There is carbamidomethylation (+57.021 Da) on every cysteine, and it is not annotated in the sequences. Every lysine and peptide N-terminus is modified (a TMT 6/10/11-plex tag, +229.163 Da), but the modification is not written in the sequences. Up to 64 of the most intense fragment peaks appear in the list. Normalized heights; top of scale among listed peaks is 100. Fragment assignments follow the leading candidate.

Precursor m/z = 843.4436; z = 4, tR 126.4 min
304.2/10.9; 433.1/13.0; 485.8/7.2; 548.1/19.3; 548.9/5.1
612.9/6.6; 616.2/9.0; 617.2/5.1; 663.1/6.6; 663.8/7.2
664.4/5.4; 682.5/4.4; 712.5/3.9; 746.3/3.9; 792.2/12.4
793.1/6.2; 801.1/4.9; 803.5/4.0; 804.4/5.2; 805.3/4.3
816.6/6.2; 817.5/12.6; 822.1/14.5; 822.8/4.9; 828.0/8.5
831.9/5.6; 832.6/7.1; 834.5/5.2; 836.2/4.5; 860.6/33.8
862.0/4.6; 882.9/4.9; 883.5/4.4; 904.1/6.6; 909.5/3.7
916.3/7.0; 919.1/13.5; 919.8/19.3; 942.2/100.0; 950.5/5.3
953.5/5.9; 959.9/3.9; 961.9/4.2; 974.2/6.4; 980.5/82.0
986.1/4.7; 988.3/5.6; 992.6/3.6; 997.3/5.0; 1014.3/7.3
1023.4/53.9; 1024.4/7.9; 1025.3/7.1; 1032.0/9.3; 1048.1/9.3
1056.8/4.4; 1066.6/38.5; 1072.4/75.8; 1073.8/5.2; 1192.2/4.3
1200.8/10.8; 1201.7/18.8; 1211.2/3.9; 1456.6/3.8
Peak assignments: y2+ 304.2 | y3+ 433.1 | b7++ 485.8 | y4+ 548.1 | y4+ 13C 548.9 | b4+ 616.2 | y5+ 663.1 | b11++ 663.8 | b12++ 712.5 | y6+ 792.2 | y6+ 13C 793.1 | b14++ 817.5 | b20+++ 822.1 | b21+++ or y13-H2O++ 860.6 | b15++ 882.9 | b23+++ 942.2 | b17++ 961.9 | b24+++ 980.5 | y16++ or b25+++ 1023.4 | b26+++ 1066.6 | y20++ 1200.8
Possible sequences:
1) AVSEVVRPASTPPIMASAIKDEDDEER (0.99)
Error: -1.2 ppm
Matched intensity: 57%
Backbone bonds with an ion: 14 of 26
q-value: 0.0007
Protein: SRC kinase signaling inhibitor 1 (Srcin1, Q9QWI6)
Location: 1125-1151
Order not shown by the fragments: A1-E4, V5-R7, P8-T11, P13-I14, A16-S17, A18-K20

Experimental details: Species in the dataset: Homo sapiens and Mus musculus. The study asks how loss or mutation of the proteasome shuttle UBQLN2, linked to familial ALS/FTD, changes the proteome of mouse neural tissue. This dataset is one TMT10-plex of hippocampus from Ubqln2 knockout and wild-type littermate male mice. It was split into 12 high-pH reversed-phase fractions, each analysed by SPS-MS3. Digestion protease: trypsin. The experiment used CID for fragmentation. Fragments were measured at unit resolution, so match them within 0.5 m/z.